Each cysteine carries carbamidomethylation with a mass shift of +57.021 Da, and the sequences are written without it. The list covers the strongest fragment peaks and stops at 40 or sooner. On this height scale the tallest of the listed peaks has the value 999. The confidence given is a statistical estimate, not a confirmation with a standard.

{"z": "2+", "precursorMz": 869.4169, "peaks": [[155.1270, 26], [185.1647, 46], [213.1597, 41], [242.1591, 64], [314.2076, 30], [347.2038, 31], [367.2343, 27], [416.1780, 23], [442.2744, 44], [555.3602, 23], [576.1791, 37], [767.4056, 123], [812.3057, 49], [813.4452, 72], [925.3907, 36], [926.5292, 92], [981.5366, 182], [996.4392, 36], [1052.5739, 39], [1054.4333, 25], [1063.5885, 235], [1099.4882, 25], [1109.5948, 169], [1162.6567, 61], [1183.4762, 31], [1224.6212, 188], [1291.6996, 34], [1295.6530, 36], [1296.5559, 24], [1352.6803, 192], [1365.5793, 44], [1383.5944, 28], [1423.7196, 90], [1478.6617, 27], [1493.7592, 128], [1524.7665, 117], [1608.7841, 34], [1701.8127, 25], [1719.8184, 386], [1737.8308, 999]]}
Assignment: EDSDEVHLEELSLSK[Label:13C(6)15N(2)]
ID confidence: 99%
Close rivals: -
Modified residues: a heavy SILAC label on K15
Elemental formula: C66[13C]6H116N16[15N]2O31
Calculated mass: 1736.8196 Da
Matched intensity: 55%
Backbone bonds with an ion: 13 of 14
Organism: Homo sapiens
Observed mass: 1736.819 Da
Fragment matches: {"precursor": 1737.8308, "y9": 1063.5885, "y13": 1493.7592, "y8": 926.5292, "y7": 813.4452, "y2": 242.1591, "y10": 1162.6567, "b7": 812.3057, "b12-H2O": 1365.5793, "y4": 442.2744, "b5": 576.1791, "b8": 925.3907, "y11": 1291.6996, "y14": 1608.7841, "b10": 1183.4762, "internal LSL": 314.2076, "b12": 1383.5944, "b13-H2O": 1478.6617, "y1": 155.1270, "b9": 1054.4333, "b11": 1296.5559, "y5": 555.3602}

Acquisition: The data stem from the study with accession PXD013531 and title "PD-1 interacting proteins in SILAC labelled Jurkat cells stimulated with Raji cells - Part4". The sample was sourced from Homo sapiens. The study identifies proteins that interact with PD-1 in Jurkat T cells expressing Twin-Strep-tagged PD-1 after contact with SILAC heavy-labelled Raji B cells, expressing or lacking PD-L1, that present the superantigen SEE. Cells were analysed before stimulation and after 2 min of stimulation, in three independent replicates. Sample details: strain: Jurkat T cells with heavy-labelled Raji B cells; material: PD-1-OST affinity-purified complexes from cell lysate; extract: Strep-Tactin affinity purification. The digest was prepared with trypsin. Instrument = Orbitrap Fusion Lumos. The peak lists were processed by MaxQuant, which moves fragments of known charge to their 1+ m/z.